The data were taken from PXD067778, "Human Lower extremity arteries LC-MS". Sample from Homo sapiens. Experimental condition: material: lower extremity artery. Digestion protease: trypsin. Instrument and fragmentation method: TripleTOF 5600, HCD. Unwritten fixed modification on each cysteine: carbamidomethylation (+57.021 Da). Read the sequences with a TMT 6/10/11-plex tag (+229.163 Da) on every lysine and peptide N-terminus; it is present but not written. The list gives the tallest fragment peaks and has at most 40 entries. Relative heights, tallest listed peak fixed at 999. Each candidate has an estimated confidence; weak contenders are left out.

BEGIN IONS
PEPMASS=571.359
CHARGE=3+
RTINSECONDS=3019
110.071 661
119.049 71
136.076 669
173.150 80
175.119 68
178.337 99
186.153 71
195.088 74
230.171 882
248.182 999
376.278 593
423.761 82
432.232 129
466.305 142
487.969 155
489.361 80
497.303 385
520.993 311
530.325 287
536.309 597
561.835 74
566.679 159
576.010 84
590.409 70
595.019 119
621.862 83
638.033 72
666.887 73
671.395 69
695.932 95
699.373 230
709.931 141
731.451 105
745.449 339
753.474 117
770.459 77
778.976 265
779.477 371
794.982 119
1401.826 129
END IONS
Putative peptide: SDKGIYTLK
Reliability: near certain, 99%
Mods: only the fixed ones
Elemental formula: C70[13C]12H137N14[15N]3O21
Calculated mass: 1711.0489 Da
Backbone bonds with an ion: 6 of 8
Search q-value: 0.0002
From protein: Titin (TTN, Q8WZ42)
Residues: 14387-14395
Neutral mass: 1711.055 Da
Fragment ions:
- 376.278: y1 +K
- 489.361: y2 +L
- 590.409: y3 +T
- 753.474: y4 +Y
- 432.232: b2 +SD
- 423.761: b4^2+ +KG
- 561.835: b6^2+ +IY
- 136.076: imm Y
- 230.171: whole tag